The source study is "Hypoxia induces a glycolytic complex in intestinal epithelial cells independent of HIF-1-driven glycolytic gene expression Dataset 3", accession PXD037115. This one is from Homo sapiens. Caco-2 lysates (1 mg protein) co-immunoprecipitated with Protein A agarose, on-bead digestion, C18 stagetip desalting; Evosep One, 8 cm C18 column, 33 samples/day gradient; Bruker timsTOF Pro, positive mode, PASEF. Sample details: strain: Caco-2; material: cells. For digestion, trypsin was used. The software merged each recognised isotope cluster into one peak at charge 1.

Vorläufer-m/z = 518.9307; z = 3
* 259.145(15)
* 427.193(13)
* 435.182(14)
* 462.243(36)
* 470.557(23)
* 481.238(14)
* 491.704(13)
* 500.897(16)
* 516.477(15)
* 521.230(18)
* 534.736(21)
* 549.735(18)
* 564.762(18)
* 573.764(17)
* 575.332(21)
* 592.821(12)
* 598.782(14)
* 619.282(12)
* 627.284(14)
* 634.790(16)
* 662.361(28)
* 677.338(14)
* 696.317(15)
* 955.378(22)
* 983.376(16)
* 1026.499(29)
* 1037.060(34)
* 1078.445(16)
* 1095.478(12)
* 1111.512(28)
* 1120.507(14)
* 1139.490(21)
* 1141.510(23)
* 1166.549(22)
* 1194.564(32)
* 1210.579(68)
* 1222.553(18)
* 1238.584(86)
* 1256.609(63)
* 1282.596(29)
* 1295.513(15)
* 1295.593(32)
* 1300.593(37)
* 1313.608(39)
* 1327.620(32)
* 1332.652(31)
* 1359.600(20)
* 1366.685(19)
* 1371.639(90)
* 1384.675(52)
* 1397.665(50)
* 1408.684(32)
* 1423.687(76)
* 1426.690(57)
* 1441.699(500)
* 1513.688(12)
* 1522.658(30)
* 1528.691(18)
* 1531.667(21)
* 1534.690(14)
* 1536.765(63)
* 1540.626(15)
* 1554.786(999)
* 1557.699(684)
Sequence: LGQMVLSGVDTVLGK with a calcium ion in place of two protons (+37.947 Da); the site is not settled, probable, 90%
Protein match: Perilipin-3 (PLIN3, O60664)
Position in protein: 181-195
Protein's organism: Homo sapiens
Precursor neutral mass: 1553.770 Da
Ion assignments: y(14)^3 (481.238), y(10) (1026.499), a(11) (1111.512), b(11) (1139.490), a(12) (1210.579), b(12) (1238.584), y(12) (1256.609), y(13)-H2O (1366.685), y(13) (1384.675), b(14) (1408.684), y(14)-H2O (1423.687), y(14) (1441.699), precursor (1554.786)